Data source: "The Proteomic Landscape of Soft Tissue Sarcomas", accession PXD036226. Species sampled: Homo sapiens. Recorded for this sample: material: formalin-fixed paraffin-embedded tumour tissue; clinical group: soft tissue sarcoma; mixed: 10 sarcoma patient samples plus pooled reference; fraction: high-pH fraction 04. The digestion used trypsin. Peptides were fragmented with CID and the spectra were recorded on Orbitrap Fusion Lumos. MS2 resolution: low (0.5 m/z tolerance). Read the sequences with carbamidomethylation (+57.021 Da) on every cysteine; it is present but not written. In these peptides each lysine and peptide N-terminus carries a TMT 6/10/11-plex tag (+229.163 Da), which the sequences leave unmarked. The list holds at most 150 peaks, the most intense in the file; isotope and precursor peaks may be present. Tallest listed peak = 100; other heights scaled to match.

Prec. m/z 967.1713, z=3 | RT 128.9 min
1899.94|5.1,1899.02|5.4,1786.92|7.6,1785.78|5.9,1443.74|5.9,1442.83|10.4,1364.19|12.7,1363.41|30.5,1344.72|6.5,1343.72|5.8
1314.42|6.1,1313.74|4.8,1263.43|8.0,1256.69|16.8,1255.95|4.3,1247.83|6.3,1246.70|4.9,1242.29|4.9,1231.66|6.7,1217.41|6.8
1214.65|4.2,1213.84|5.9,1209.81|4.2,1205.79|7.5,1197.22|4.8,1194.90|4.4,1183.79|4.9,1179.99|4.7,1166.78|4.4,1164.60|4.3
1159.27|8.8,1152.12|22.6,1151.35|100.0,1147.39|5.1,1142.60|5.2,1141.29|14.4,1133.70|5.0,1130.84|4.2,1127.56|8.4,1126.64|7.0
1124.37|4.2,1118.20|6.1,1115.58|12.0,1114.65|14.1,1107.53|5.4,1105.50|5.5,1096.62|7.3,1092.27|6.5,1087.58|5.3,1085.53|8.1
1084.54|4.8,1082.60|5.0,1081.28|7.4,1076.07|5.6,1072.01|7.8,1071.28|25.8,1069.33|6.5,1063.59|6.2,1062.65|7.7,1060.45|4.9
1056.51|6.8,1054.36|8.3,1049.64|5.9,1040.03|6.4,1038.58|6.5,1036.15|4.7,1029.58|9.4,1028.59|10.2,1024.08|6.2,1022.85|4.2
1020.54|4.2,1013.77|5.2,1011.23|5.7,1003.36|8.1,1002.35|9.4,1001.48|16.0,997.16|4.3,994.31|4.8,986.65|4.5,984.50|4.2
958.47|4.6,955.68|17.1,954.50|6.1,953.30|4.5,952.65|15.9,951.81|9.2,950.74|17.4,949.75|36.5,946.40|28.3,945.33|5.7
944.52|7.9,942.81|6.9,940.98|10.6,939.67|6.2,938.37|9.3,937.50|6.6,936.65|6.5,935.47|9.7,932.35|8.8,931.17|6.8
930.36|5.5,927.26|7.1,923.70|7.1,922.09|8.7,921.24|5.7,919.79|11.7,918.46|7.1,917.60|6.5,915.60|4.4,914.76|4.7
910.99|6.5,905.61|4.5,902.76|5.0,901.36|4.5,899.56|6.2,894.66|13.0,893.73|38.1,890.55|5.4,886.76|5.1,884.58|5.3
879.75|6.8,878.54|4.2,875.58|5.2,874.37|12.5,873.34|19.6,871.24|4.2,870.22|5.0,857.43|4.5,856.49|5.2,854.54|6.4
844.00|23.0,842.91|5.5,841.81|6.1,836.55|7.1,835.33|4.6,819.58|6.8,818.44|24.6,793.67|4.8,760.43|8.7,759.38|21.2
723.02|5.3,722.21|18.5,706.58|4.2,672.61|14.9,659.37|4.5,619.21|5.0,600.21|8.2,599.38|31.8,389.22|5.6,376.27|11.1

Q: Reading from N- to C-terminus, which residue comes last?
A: Arginine, i.e. R.

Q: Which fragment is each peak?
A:
b18++	1151.35
b14++	893.73
b15++	949.75
y5	599.38
b22++	1363.41
b17++	1071.28
b5	818.44
b13++	844.00
y6	759.38
y7	873.34
b11++	722.21
y8	1001.48
y9	1114.65
y7 13C	874.37
b15-H2O++	940.98
b11	1442.83
b7	1028.59
y8 13C	1002.35
y6 13C	760.43
y5 13C	600.21
b5 13C	819.58
b11 13C	1443.74
b10	1343.72
y3	389.22
b15	1899.02
b15 13C	1899.94

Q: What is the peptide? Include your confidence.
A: {"PDFTQPISEVVDEVIQNCPIDVR": "99%"}